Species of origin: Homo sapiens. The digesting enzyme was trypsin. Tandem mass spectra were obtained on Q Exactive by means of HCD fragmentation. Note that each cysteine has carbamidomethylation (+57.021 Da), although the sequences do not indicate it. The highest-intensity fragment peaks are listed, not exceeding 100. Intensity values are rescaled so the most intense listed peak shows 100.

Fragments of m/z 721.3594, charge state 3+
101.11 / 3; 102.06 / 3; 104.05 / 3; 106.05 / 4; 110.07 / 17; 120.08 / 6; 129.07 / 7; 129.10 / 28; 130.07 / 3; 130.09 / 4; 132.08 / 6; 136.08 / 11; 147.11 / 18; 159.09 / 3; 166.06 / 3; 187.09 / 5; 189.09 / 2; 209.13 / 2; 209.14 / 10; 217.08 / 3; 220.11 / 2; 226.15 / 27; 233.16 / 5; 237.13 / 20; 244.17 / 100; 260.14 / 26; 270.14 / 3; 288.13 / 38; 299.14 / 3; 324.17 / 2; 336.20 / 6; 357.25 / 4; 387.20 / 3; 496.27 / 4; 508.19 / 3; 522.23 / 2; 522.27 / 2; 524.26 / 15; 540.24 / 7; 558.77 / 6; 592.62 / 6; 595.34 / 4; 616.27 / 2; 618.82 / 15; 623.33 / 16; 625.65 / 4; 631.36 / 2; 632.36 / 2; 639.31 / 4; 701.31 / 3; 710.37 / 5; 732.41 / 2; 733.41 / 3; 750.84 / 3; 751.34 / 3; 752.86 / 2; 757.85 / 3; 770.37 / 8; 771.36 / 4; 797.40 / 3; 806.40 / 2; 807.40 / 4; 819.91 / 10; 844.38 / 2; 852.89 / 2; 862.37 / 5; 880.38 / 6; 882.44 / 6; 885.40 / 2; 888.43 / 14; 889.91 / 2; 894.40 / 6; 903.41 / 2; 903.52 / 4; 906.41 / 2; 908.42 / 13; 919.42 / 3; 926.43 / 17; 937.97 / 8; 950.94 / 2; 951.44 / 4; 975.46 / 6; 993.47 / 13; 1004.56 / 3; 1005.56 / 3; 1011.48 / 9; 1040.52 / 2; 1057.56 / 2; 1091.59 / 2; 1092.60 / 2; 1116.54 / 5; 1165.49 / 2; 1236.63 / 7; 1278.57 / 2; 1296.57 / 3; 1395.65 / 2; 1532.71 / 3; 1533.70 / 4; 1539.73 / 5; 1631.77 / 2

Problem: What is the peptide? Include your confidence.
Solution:
1) TWVHVSSEPKECTYTIPK	99%

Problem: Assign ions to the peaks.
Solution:
imm. K 101.11
imm. E 102.06
imm. H 110.07
y1-H2O 129.10
y1-NH3 130.09
imm. Y 136.08
y1 147.11
imm. W 159.09
int SE-CO 189.09
int VH-CO 209.14
int SE 217.08
y2-H2O 226.15
int VH 237.13
y2 244.17
a2 260.14
b2 288.13
int HVS 324.17
int VHV 336.20
y3 357.25
b3 387.20
a4 496.27
b4 524.26
y15+++ 592.62
a5 595.34
int PKECT 616.27
y10++ 618.82
b5 623.33
y16+++ 625.65
b6 710.37
y13++ 770.37
b13++ 771.36
b7 797.40
y14++ 819.91
b14-NH3++ 844.38
b14++ 852.89
y7 882.44
y15++ 888.43
b15-H2O++ 894.40
b15++ 903.41
b8-H2O 908.42
b8 926.43
y16++ 937.97
b16-H2O++ 950.94
b16-NH3++ 951.44
y8-H2O 993.47
y8 1011.48
y10 1236.63
y13 1539.73